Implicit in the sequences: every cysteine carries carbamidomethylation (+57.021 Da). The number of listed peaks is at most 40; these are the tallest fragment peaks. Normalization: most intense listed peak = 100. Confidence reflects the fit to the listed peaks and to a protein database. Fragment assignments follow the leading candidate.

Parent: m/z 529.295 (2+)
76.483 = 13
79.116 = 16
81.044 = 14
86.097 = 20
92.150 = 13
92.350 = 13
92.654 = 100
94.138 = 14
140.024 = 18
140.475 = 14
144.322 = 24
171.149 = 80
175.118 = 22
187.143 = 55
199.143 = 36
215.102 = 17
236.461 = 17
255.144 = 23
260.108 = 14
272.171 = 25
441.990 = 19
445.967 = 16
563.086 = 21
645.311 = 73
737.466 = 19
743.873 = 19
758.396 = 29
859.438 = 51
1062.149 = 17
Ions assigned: 175.118 is y1; 272.171 is y2; 645.311 is y5; 758.396 is y6; 859.438 is y7; 199.143 is b2; 255.144 is y2-NH3; 171.149 is a2; 260.108 is int. MQ; 86.097 is immonium L/I
Putative peptide: VVTIMQNPR
P(correct): 99%
Modified residues: none
Chemical formula: C45H80N14O13S
Share of listed intensity explained: 46%
Cleavages seen: 5 of 8
Source protein: Small ribosomal subunit protein uS13 (RPS18, A0A671TID1)
Location: 94-102
Order not fixed by the main ion series: M5-N7

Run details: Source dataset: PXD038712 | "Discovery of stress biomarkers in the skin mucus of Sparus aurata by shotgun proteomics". Sample origin: Sparus aurata. Sample conditions: material: skin mucus; treatment: hypoxia. The peptides come from proteins digested with trypsin. Acquired on Q Exactive.